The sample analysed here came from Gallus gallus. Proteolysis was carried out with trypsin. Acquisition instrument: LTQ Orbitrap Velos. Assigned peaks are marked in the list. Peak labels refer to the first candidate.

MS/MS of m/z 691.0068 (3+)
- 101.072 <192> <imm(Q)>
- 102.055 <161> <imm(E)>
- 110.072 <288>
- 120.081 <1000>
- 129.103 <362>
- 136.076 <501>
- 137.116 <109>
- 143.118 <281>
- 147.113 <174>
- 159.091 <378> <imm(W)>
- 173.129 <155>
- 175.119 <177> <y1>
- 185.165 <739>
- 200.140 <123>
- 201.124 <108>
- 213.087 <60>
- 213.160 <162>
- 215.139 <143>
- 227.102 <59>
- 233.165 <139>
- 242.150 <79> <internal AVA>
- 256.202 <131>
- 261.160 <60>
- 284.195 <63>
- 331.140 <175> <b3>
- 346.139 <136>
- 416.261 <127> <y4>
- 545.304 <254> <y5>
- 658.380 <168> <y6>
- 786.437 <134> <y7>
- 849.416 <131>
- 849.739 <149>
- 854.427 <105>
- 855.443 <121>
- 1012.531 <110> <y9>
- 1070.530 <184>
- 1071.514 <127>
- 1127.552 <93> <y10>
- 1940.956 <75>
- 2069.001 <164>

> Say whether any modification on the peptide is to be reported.
Modifications to report: none.

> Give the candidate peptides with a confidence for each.
SGWWWLQDPEQLEAVAR 99%